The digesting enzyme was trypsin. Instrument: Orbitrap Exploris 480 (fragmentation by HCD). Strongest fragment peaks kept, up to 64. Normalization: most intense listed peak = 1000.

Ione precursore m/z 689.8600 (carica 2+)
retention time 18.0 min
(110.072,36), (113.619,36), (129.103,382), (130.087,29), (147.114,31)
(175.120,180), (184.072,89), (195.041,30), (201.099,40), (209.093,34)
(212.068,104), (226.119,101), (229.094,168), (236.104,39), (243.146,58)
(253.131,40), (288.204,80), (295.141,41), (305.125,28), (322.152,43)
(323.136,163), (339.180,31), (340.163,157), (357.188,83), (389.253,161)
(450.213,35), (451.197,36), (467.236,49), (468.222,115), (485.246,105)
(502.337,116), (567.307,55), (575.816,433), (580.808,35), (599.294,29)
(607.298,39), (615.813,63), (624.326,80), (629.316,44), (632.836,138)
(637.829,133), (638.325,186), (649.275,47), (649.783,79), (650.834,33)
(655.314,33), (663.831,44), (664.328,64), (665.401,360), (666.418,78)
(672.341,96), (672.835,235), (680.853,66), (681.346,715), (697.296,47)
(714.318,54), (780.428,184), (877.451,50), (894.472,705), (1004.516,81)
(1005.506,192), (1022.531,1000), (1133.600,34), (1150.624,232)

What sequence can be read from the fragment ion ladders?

The precursor, m/z 689.8600 with charge state 2+, has neutral mass 1377.705 Da.

In the y series, reading runs from the C-terminus and begins at water plus a proton (19.018):
y1 175.120: +156.102 = R
y2 288.204: +113.084 = L/I
y3 389.253: +101.049 = T
y4 502.337: +113.084 = L/I
y5 665.401: +163.064 = Y
y6 780.428: +115.027 = D
y7 894.472: +114.044 = N
y8 1022.531: +128.059 = Q
y9 1150.624: +128.093 = K
Difference between MH+ and the last y ion: 228.09 = a gap that could be M + P, or N + N

b series, read from the N-terminus, beginning at a proton (1.007):
b2 229.094: +228.087 = a gap that could be M + P, or N + N
b3 357.188: +128.094 = K
b4 485.246: +128.058 = Q
b5 599.294: +114.048 = N
b6 714.318: +115.024 = D

So far the sequence reads <gap 228.087>KQNDYLTLR, with masses in place of the unread parts. Mass does not tell L from I, so L stands for either.

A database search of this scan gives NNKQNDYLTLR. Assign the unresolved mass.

Gap 228.087 -> NN (228.086)
Peptide mass: 1377.700 Da (calculated).

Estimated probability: 99%
Peak labels:
* 175.120 = y(1)
* 288.204 = y(2)
* 389.253 = y(3)
* 502.337 = y(4)
* 665.401 = y(5)
* 780.428 = y(6)
* 894.472 = y(7)
* 1022.531 = y(8)
* 1150.624 = y(9)
* 575.816 = y(9)++
* 632.836 = y(10)++
* 229.094 = b(2)
* 357.188 = b(3)
* 485.246 = b(4)
* 599.294 = b(5)
* 714.318 = b(6)
* 877.451 = y(7)-NH3
* 1004.516 = y(8)-H2O
* 1005.506 = y(8)-NH3
* 1133.600 = y(9)-NH3
* 567.307 = y(9)-NH3++
* 624.326 = y(10)-NH3++
* 212.068 = b(2)-NH3
* 339.180 = b(3)-H2O
* 340.163 = b(3)-NH3
* 467.236 = b(4)-H2O
* 468.222 = b(4)-NH3
* 697.296 = b(6)-NH3
* 201.099 = a(2)
* 680.853 = precursor-H2O++
* 681.346 = precursor-NH3++
* 243.146 = int NK